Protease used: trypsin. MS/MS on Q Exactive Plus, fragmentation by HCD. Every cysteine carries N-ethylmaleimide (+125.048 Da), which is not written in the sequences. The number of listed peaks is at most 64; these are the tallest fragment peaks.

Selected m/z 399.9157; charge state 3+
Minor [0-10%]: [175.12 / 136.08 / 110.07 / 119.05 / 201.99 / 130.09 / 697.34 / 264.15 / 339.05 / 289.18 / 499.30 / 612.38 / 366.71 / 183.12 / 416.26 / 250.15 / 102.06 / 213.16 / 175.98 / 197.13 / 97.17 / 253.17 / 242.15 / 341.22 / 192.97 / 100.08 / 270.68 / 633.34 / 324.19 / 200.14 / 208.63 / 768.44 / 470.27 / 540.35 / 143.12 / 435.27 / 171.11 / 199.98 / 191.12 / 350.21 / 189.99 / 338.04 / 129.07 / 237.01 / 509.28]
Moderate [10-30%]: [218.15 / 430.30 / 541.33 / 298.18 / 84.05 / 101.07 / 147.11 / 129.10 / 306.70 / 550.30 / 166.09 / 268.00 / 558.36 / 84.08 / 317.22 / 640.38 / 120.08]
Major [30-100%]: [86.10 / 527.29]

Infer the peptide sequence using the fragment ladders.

The neutral mass is 1196.725 Da for the 3+ precursor at m/z 399.9157.

y fragments, read from the C-terminus, starting with one water and one proton (19.018):
y1 147.11: +128.09 = K
y2 218.15: +71.04 = A
y3 317.22: +99.07 = V
y4 430.30: +113.08 = L/I
y5 558.36: +128.06 = Q
Last y ion to whole peptide (MH+): 639.37 = a gap, not read here

b ions in order from the N-terminus, measured from a proton (1.007):
b(n) 527.29: +526.28 = a gap, not read here
b(n) 640.38: +113.09 = L/I
b(n) 768.44: +128.06 = Q

These singly charged ions give only part of the sequence: (526.28 Da)LQLVAK. Each L may be isoleucine.

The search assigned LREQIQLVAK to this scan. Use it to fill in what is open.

526.28: LREQ, 526.286 by calculation
Calculated mass 1196.724 Da; observed 1196.725 Da.

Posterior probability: 99%
Labelled peaks: 84.05 = imm(E-H2O) | 84.08 = imm(K-NH3) | 86.10 = imm(L/I) | 101.07 = imm(Q) | 102.06 = imm(E) | 129.10 = y1-H2O | 130.09 = y1-NH3 | 143.12 = internal VA-CO | 147.11 = y1 | 171.11 = internal VA | 191.12 = b3-H2O++ | 200.14 = y2-H2O | 213.16 = internal LV | 218.15 = y2 | 242.15 = internal QI | 253.17 = b2-NH3 | 264.15 = b4++ | 317.22 = y3 | 341.22 = internal QLV | 430.30 = y4 | 499.30 = a4 | 509.28 = b4-H2O | 527.29 = b4 | 541.33 = y5-NH3 | 558.36 = y5 | 612.38 = a5 | 640.38 = b5 | 768.44 = b6